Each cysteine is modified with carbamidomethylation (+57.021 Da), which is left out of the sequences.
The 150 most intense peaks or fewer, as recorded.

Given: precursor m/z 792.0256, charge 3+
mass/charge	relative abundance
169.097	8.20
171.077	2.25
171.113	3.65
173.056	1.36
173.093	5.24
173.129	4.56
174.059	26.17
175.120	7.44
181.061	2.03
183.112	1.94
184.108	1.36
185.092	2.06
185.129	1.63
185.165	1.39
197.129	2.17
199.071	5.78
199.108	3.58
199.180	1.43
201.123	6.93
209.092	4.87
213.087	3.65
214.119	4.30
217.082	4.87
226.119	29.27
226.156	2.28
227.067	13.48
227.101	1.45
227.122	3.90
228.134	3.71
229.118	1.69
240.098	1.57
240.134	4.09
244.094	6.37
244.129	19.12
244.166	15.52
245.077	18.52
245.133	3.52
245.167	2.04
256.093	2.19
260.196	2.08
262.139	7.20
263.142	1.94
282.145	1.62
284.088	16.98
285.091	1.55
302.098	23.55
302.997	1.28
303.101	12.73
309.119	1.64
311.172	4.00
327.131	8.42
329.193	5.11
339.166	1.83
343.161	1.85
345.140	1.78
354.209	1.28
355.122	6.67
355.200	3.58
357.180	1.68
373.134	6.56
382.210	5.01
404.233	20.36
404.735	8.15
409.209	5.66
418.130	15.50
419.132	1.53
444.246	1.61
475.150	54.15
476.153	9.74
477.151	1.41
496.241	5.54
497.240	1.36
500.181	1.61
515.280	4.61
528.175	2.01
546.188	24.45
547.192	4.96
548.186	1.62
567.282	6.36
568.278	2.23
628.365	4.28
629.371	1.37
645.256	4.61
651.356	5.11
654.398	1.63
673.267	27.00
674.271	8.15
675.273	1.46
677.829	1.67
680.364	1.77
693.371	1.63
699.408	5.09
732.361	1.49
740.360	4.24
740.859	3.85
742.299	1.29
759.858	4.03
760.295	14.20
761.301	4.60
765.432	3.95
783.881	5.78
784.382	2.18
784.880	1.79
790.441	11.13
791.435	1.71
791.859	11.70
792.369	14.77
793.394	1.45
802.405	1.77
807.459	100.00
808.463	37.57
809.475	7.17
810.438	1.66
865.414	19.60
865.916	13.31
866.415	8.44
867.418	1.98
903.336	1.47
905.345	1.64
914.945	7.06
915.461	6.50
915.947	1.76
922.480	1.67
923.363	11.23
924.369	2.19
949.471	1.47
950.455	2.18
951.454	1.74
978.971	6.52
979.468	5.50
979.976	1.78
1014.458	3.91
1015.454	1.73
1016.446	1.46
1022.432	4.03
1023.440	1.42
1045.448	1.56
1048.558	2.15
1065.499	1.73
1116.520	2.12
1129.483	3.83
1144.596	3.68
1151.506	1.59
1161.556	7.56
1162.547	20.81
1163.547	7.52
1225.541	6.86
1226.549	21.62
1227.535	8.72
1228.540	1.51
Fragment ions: 175.12 -> y1 +R; 329.19 -> y3 +GP; 807.46 -> y8; 404.23 -> y8++; 922.48 -> y9 +D; 740.36 -> y14++; 783.88 -> y15++ +S; 865.41 -> y16++ +Y; 914.95 -> y17++ +V; 950.46 -> y18++ +A; 978.97 -> y19++ +G; 546.19 -> b5; 645.26 -> b6 +V; 693.37 -> y7-NH3; 1162.55 -> y11-H2O; 1014.46 -> b19-H2O++; 226.12 -> int. GPA; 228.13 -> int. GAV; 673.27 -> int. PTTEED; 404.74 -> y8++ isotope; 547.19 -> b5 isotope; 674.27 -> int. PTTEED isotope; 675.27 -> int. PTTEED 2nd isotope; 740.86 -> y14++ isotope; 784.38 -> y15++ isotope; 784.88 -> y15++ 2nd isotope; 808.46 -> y8 isotope; 865.92 -> y16++ isotope; 866.42 -> y16++ 2nd isotope; 979.47 -> y19++ isotope; 979.98 -> y19++ 2nd isotope; 1163.55 -> y11-H2O isotope
Candidate: [+43.0058]-MENGAVYSPTTEEDPGPARGPR - good
Chemical formula: C98H152N30O37S; Mass error: -4.4 ppm; Matched intensity: 39%; Taxon: Homo sapiens; Neutral mass: 2373.055 Da

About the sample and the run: This sample is of Homo sapiens origin. Sample conditions: material: cell line; strain: CAOV3. Proteolytic enzyme: trypsin. Fragmentation was carried out by HCD.